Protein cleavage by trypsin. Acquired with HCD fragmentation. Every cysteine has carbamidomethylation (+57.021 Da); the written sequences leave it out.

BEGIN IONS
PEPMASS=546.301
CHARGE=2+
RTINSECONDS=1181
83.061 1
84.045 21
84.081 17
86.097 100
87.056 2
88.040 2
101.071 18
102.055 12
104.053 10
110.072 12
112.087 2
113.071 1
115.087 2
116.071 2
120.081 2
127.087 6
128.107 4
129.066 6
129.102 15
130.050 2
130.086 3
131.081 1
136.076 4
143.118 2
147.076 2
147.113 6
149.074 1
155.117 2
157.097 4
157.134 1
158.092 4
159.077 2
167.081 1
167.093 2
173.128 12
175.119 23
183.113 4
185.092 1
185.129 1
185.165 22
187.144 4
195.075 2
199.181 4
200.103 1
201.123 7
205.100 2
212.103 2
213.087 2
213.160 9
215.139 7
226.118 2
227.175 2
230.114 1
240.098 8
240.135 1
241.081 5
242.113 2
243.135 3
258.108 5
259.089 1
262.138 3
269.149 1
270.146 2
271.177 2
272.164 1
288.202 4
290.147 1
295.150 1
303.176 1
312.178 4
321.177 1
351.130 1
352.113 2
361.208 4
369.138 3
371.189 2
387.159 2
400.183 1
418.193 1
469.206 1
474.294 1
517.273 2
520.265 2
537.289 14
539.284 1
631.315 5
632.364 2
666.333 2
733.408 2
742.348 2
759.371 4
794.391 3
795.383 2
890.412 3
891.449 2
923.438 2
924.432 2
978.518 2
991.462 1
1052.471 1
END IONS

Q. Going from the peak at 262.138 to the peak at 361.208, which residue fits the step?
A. The interval measures 99.070 and matches valine (V), residue mass 99.068.

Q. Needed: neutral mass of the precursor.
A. It comes to 1090.587 Da, via (m/z − 1.00728) × 2.

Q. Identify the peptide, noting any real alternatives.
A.
- ISSATSAIVDK: very strong, 99%

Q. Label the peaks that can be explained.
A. {"84.081": "Imm-K-NH3", "86.097": "Imm-L/I", "88.040": "Imm-D", "129.102": "y1-H2O", "130.086": "y1-NH3", "147.113": "y1", "173.128": "a2", "183.113": "b2-H2O", "201.123": "b2", "262.138": "y2", "270.146": "b3-H2O", "361.208": "y3", "474.294": "y4", "537.289": "parent-H2O++", "632.364": "y6", "733.408": "y7", "978.518": "y10"}

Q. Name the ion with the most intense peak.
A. m/z 86.097 is due to Imm-L/I, that is, the immonium ion of leucine or isoleucine.

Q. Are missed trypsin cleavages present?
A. No, none.

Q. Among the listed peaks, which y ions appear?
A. y1, y2, y3, y4, y6, y7 and y10.